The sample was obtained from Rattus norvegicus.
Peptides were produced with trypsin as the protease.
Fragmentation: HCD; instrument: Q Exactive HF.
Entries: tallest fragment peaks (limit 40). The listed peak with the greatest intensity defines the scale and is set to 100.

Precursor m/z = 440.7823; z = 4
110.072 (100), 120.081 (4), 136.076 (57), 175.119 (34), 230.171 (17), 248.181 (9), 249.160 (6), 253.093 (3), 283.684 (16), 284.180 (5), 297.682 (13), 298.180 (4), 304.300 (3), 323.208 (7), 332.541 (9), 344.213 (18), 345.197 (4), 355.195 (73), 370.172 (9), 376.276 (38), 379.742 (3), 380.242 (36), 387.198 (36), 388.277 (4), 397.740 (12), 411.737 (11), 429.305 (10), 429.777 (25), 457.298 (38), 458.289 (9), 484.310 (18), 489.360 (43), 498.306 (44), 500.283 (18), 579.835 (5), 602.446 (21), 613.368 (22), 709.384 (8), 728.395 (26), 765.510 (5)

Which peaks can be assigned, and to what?
110.07 imm. H | 136.08 imm. Y | 230.17 tag ion | 332.54 b5+++ | 376.28 y1 | 380.24 b3++ | 429.78 b4++ | 489.36 y2 | 498.31 b5++ | 579.84 b6++ | 602.45 y3 | 765.51 y4

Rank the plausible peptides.
[TMT6plex]-K[TMT6plex]GDVHYLIK[TMT6plex]
Estimated confidence: almost certain, 99%
Likely also present: [TMT6plex]-NIHDIIPDR [z=3] - 175.12 y1 | 387.20 y3 | 457.30 b2 | 500.28 y4 | 613.37 y5 | 709.38 b4 | 728.40 y6